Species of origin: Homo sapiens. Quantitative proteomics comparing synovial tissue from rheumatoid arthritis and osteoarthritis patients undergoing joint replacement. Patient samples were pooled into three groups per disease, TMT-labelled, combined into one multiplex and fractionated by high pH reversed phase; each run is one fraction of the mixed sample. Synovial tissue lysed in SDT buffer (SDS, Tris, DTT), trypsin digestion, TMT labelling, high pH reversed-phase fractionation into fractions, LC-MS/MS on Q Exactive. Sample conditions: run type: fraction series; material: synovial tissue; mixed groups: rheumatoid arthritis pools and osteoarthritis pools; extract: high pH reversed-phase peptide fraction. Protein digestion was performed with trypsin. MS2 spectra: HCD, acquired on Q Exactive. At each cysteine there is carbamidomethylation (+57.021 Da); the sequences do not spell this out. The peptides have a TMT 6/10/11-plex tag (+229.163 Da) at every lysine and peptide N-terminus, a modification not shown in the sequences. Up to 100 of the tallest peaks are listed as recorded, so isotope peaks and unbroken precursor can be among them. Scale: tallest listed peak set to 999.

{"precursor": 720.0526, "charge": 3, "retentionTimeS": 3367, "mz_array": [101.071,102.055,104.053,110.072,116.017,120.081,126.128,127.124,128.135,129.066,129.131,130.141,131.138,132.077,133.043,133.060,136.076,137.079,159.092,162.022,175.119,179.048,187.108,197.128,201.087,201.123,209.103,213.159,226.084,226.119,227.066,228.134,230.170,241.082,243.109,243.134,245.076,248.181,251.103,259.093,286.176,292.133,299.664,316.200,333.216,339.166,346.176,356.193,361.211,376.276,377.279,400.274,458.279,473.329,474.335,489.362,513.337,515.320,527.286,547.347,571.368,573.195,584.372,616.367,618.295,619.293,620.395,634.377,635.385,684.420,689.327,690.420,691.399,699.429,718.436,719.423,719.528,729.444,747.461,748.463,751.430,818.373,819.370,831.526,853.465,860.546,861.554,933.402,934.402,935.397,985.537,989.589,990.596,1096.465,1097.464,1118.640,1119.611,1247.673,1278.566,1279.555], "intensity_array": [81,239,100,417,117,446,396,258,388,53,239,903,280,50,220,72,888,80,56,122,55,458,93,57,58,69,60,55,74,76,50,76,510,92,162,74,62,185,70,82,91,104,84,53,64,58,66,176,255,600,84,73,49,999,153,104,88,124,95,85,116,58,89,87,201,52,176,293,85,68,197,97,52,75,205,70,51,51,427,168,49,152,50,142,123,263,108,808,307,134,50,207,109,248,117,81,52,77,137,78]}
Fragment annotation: {"102.055": "imm. E", "104.053": "imm. M", "120.081": "imm. F", "126.128": "reporter ion", "127.124": "reporter ion", "128.135": "reporter ion", "129.131": "reporter ion", "130.141": "reporter ion", "131.138": "reporter ion", "133.043": "imm. C(cam)", "230.170": "cleaved tag", "376.276": "y1+", "377.279": "y1+ M+1", "400.274": "b2+", "473.329": "y2+", "474.335": "y2+ M+1", "547.347": "b3+", "616.367": "b4-H2O+", "620.395": "y3+", "634.377": "b4+", "635.385": "b4+ M+1", "729.444": "b5-H2O+", "747.461": "b5+", "748.463": "b5+ M+1", "751.430": "y4+", "860.546": "b6+", "861.554": "b6+ M+1", "989.589": "b7+", "990.596": "b7+ M+1", "1118.640": "b8+", "1247.673": "b9+"}
Sequence: GIFSILEEECMFPK
Reliability: secure, 99%
Modified residues: only the fixed ones; Elemental formula: C93[13C]8H158N18[15N]2O27S2; Theoretical neutral mass: 2157.1256 Da; Precursor error: +4.8 ppm; Explained intensity: 48%; Neutral mass: 2157.136 Da; Specificity: one end was not made by the enzyme